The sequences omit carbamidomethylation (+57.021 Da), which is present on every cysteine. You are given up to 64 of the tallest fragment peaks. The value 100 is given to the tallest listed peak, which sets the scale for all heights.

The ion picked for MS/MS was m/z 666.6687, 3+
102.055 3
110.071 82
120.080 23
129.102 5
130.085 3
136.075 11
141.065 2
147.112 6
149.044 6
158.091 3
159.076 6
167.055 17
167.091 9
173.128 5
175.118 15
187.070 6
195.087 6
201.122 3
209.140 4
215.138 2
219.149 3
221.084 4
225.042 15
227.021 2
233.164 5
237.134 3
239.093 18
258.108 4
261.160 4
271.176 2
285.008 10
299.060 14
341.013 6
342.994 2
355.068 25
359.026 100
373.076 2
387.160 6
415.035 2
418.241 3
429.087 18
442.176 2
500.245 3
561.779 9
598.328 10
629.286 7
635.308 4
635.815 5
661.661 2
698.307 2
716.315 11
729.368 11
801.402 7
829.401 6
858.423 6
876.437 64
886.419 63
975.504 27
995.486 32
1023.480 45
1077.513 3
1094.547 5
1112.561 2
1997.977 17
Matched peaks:
* 102.055 = imm. E
* 110.071 = imm. H
* 120.080 = imm. F
* 136.075 = imm. Y
* 158.091 = y1-NH3
* 167.091 = internal GH-CO
* 173.128 = internal SL-CO
* 175.118 = y1
* 195.087 = internal GH
* 201.122 = internal SL
* 209.140 = internal HV-CO
* 233.164 = internal FL-CO
* 237.134 = internal HV
* 261.160 = internal FL
* 271.176 = y2-NH3
* 387.160 = b3
* 418.241 = y3-NH3
* 442.176 = internal FMY
* 500.245 = b4
* 561.779 = b10 2+
* 598.328 = y4
* 629.286 = b5
* 635.308 = b11 2+
* 635.815 = b11 2+ M+1
* 698.307 = b6-H2O
* 716.315 = b6
* 729.368 = y5
* 801.402 = a7
* 829.401 = b7
* 858.423 = a8
* 876.437 = y6
* 886.419 = b8
* 975.504 = y7
* 995.486 = a9
* 1023.480 = b9
* 1112.561 = y8
* 1997.977 = precursor
Shortlist:
#1 RDDLESLGHVFMYFLR, very strong
Molecular formula: C91H136N24O25S
Matched intensity: 64%
Backbone bonds with an ion: 11 of 15
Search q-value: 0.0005

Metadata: Peptides were generated by digestion with trypsin. Data acquired on Q Exactive. Note that fragments of known charge are reported as if singly charged.